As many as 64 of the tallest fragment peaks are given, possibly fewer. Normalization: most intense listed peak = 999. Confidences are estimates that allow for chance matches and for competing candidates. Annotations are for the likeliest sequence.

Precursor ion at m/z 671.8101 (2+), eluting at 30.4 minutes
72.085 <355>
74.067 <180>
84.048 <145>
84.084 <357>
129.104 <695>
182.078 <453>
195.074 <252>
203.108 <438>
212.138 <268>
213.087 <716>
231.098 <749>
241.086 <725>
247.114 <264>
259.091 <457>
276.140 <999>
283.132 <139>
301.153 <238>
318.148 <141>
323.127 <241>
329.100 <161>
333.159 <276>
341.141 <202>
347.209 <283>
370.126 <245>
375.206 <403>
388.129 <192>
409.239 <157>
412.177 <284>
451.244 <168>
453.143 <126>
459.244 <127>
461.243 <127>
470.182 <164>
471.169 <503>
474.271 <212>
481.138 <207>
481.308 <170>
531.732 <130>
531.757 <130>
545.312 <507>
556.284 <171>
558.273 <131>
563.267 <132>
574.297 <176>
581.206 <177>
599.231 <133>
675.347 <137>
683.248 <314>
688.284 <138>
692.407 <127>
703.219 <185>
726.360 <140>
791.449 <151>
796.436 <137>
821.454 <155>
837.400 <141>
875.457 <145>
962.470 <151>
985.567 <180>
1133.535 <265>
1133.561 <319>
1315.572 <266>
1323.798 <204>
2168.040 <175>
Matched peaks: 182.08 is y1 +Y, 409.24 is y3 +KV, 556.28 is y4 +M[Oxidation], 259.09 is b2 +EE, 388.13 is b3 +E, 688.28 is b6 +TQA, 531.73 is b9^2 +VM[Oxidation]K, 837.40 is y7-17, 241.09 is b2-18, 370.13 is b3-18, 471.17 is b4-18, 599.23 is b5-18, 231.10 is a2, 474.27 is internal VM[Oxidation]KV
Hits:
* EEETQAVM[Oxidation]KVY 0.99
Mods: oxidation on M8
Chemical formula: C57H91N13O22S
Theoretical neutral mass: 1341.6122 Da
Intensity explained: 26%
Backbone bonds with an ion: 7 of 10
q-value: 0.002
Measured neutral mass: 1341.606 Da
Order taken from the database: T4-A6

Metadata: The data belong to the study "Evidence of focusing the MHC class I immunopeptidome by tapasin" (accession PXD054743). The sample is from Homo sapiens. Recorded for this sample: strain: LCL 721.220; material: B-lymphoblast cell line; genotype: HLA-B*44:02 with tapasin; extract: MHC class I immunoaffinity purified peptides, acid eluted; fraction: 3. Prep note: protease digestion skipped. Instrument | TripleTOF 5600.